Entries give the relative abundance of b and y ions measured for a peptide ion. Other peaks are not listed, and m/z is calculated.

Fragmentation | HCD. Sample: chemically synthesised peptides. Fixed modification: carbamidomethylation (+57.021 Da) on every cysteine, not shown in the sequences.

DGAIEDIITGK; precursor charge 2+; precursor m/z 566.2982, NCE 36
(147.113, 10) [y1]|(173.056, 100) [b2]|(204.134, 26) [y2]|(244.093, 95) [b3]|
(305.182, 82) [y3]|(357.177, 5) [b4]|(418.266, 32) [y4]|(486.219, 1) [b5]|
(531.350, 16) [y5]|(601.246, 2) [b6]|(646.377, 29) [y6]|(775.420, 59) [y7]|
(888.504, 21) [y8]|(959.541, 2) [y9]

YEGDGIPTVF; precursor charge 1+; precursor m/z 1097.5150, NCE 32
(166.086, 3) [y1]|(265.155, 30) [y2]|(293.113, 14) [b2]|(350.135, 7) [b3]|
(366.202, 5) [y3]|(463.255, 100) [y4]|(465.162, 13) [b4]|(522.183, 11) [b5]|
(576.339, 1) [y5]|(635.267, 9) [b6]|(932.436, 2) [b9]

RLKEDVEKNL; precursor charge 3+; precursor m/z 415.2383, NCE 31
(132.102, 34) [y1]|(246.145, 16) [y2]|(264.169, 46) [b4^2]|(270.192, 59) [b2]|
(321.682, 80) [b5^2]|(371.216, 17) [b6^2]|(374.240, 22) [y3]|(398.287, 66) [b3]|
(435.738, 16) [b7^2]|(499.785, 48) [b8^2]|(503.282, 24) [y4]|(527.330, 31) [b4]|
(556.807, 27) [b9^2]|(602.351, 7) [y5]|(642.357, 100) [b5]|(717.378, 4) [y6]|
(741.425, 25) [b6]|(870.468, 88) [b7]|(998.563, 6) [b8]

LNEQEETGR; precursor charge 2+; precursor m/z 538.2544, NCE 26
(175.119, 16) [y1]|(228.134, 57) [b2]|(232.140, 14) [y2]|(333.188, 27) [y3]|
(357.177, 22) [b3]|(424.691, 4) [y7^2]|(462.231, 38) [y4]|(481.712, 24) [y8^2]|
(485.235, 4) [b4]|(591.273, 74) [y5]|(719.332, 69) [y6]|(848.374, 100) [y7]|
(962.417, 34) [y8]

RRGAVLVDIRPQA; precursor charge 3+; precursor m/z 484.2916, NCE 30
(221.138, 3) [b4^2]|(270.672, 2) [b5^2]|(315.166, 11) [y3]|(327.214, 4) [b6^2]|
(376.748, 5) [b7^2]|(434.262, 100) [b8^2]|(471.267, 4) [y4]|(490.804, 5) [b9^2]|
(568.854, 5) [b10^2]|(584.352, 50) [y5]|(617.381, 3) [b11^2]|(699.378, 21) [y6]|
(798.447, 9) [y7]|(911.531, 2) [y8]

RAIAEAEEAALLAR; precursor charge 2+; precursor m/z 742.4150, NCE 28
(175.119, 100) [y1]|(228.146, 11) [b2]|(246.156, 7) [y2]|(341.230, 9) [b3]|
(359.240, 7) [y3]|(412.267, 5) [b4]|(435.719, 16) [b8^2]|(471.238, 35) [b9^2]|
(506.757, 43) [b10^2]|(541.309, 49) [b5]|(563.299, 31) [b11^2]|(614.398, 54) [y6]|
(619.841, 13) [b12^2]|(741.389, 43) [b7]|(870.432, 34) [b8]|(872.484, 7) [y8]|
(941.469, 13) [b9]|(943.521, 41) [y9]|(1012.506, 34) [b10]|(1072.563, 13) [y10]|
(1125.590, 46) [b11]|(1143.600, 16) [y11]|(1238.674, 15) [b12]|(1256.684, 13) [y12]|
(1309.711, 47) [b13]|(1327.722, 32) [y13]

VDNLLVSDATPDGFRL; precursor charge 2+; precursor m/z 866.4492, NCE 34
(215.103, 21) [b2]|(288.203, 6) [y2]|(329.146, 100) [b3]|(435.271, 2) [y3]|
(442.230, 41) [b4]|(492.293, 97) [y4]|(555.314, 20) [b5]|(607.320, 3) [y5]|
(654.382, 3) [b6]|(704.373, 40) [y6]|(805.420, 15) [y7]|(876.457, 48) [y8]|
(991.484, 18) [y9]|(1078.516, 88) [y10]|(1177.585, 74) [y11]|(1290.669, 32) [y12]|
(1403.753, 3) [y13]

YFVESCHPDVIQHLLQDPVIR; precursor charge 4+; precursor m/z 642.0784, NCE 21
(311.139, 26) [b2]|(410.207, 4) [b3]|(484.324, 5) [y4]|(575.940, 2) [b14^3]|
(647.344, 2) [y16^3]|(676.355, 9) [y17^3]|(719.369, 23) [y18^3]|(727.410, 2) [y6]|
(752.392, 100) [y19^3]|(801.414, 14) [y20^3]|(821.967, 2) [y14^2]|(840.494, 4) [y7]